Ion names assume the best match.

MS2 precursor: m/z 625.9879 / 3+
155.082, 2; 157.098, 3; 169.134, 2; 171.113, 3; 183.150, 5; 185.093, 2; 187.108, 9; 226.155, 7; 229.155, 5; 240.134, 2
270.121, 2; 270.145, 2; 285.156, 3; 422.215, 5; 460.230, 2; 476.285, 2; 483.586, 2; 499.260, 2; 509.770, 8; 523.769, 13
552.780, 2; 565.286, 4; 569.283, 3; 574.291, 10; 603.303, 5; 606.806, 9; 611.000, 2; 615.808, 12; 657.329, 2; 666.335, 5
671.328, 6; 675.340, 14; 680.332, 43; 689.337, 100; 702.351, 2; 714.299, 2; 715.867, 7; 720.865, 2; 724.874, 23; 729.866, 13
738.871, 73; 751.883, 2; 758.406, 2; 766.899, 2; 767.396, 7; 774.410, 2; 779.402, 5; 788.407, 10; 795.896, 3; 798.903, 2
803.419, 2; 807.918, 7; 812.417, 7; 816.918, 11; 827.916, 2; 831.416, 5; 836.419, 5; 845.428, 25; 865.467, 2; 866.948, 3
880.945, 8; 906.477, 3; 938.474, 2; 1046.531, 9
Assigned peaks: 157.098 [b2], 185.093 [internal-SP], 187.108 [y2], 285.156 [b4], 422.215 [b5], 523.769 [b10++], 565.286 [b11-H2O++], 569.283 [b6], 574.291 [b11++], 615.808 [b12-H2O++], 680.332 [b13-H2O++], 689.337 [b13++], 729.866 [b14-H2O++], 738.871 [b14++], 779.402 [b15-H2O++], 788.407 [b15++], 807.918 [b16-H2O++], 812.417 [b8], 816.918 [b16++], 836.419 [b17-H2O++], 845.428 [b17++], 880.945 [b18++], 938.474 [p++], 1046.531 [b10]
Best candidate: VGAGHFRSPHTTEVVGGAP
Estimated probability: 0.99
Could also be: none
PTMs: none
Share of listed intensity explained: 70%
Bond coverage: 13 of 18
From protein: Integrin alpha-4 (Itga4, Q00651)
Protein positions: 262-280
Taxon: Mus musculus

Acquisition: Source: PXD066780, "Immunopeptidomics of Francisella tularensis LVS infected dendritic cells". The peptides were not produced by a protease digestion step. Instrument | Q Exactive.